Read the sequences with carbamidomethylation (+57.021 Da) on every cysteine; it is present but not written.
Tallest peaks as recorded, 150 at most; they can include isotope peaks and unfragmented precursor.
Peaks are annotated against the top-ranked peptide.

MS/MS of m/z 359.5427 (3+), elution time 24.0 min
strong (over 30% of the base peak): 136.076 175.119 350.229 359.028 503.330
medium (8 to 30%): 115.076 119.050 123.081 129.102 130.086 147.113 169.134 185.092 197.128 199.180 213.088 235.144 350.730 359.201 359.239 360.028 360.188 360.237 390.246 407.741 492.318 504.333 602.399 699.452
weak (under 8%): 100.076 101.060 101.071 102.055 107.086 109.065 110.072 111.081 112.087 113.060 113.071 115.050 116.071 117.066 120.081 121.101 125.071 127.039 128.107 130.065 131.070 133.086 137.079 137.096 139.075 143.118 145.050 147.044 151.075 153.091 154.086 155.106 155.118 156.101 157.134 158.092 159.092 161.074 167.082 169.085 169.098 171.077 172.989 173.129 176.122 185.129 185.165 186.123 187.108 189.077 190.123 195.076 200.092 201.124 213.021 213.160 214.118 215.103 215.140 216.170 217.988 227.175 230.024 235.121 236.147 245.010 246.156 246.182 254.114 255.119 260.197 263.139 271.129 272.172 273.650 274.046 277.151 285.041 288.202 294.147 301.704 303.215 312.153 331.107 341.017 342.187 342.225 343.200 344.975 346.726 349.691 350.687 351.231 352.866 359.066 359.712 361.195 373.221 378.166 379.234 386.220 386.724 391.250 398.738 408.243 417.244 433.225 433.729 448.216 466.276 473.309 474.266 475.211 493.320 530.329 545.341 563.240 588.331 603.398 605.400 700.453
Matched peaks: immonium Y 136.08; y_6++ 350.23; y_4 503.33; y_1 175.12; a_2 235.14; y_3 390.25; y_6++ M+1 350.73; internal PV-CO 169.13; y_5 602.40; internal PV 197.13; y_6 699.45; y_7++ 407.74; y_4 M+1 504.33; internal DP 213.09; internal DP-CO 185.09; internal VDP 312.15; immonium Y M+1 137.08; internal VD-CO 187.11; y_6 M+1 700.45; internal VD 215.10; internal VI-CO 185.17; y_2 303.22; internal IS 201.12; y_3 M+1 391.25; immonium R-NH3 112.09; b_3 378.17; y_1-NH3 158.09; y_6++ M+2 351.23; y_7++ M+1 408.24; y_5 M+1 603.40; a_2 M+1 236.15; internal IS-CO 173.13; y_7-H2O++ 398.74; b_2 263.14; y_5++ 301.70; internal VI 213.16; y_1 M+1 176.12; y_3-NH3 373.22
Candidates:
  YVDPVISKR - 0.99
Modified residues: none
Molecular formula: C49H81N13O14
Calculated monoisotopic mass: 1075.6026 Da
Precursor error: +3.4 ppm
Intensity explained: 47%
From protein: Ensconsin (MAP7, Q14244)
Protein's organism: Homo sapiens
Precursor neutral mass: 1075.606 Da
Stretches of unproven order: Y1-V2

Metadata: This one is from Homo sapiens. Recorded for this sample: tag: FLAG. Peptides were produced with trypsin as the protease. MS2 fragmentation method: HCD.